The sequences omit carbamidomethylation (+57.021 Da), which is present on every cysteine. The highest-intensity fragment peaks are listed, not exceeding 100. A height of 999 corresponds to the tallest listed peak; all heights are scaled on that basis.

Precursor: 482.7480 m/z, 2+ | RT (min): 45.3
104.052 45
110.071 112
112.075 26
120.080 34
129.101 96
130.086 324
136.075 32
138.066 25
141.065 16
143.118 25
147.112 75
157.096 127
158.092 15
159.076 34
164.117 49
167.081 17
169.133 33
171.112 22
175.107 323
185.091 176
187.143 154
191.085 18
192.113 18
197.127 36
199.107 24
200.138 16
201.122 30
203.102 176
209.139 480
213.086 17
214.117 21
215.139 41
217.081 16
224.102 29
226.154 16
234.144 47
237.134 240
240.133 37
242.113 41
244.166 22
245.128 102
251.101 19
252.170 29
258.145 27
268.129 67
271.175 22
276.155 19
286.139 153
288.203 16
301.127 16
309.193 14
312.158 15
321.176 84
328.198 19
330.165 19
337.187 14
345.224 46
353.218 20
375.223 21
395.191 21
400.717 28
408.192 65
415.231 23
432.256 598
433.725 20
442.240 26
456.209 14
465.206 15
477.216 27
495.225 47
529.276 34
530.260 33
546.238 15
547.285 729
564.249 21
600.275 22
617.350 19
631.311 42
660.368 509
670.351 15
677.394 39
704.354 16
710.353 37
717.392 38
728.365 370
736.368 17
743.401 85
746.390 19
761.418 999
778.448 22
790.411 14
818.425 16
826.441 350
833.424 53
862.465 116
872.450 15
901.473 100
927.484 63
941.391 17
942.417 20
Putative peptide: HVPFYSSK [98%]
PTMs: none | Intensity explained: 24% | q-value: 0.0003 | Protein match: Uncharacterized protein (g.13461, A0A1B6FSX0) | Location: 270-277 | Observed mass: 963.481 Da | Order not shown by the fragments: H1-V2, F4-Y5
Marked peaks: [(147.112, "y1"), (234.144, "y2"), (321.176, "y3"), (631.311, "y5"), (728.365, "y6"), (237.134, "b2"), (129.101, "y1-H2O"), (130.086, "y1-NH3"), (710.353, "y6-H2O"), (209.139, "a2"), (408.192, "internal PFY"), (495.225, "internal PFYS"), (110.071, "imm(H)"), (120.080, "imm(F)"), (136.075, "imm(Y)")]
Likely interfering peptide: TTTLDSGLR (2+, m/z 482.26): b2 203.102, y2 288.203, y3 345.224, y4 432.256, y5 547.285, y6 660.368, y7 761.418, y8 862.465

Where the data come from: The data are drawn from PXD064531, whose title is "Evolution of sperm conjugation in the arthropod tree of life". Conditions of this sample: organism: Cuerna striata; material: spermatostyles (pooled from several males); extract: SDS-PAGE gel slice, in-gel tryptic digest; fraction: gel slice 3. Digestion enzyme: trypsin. For these measurements the instrument was Orbitrap Fusion Lumos.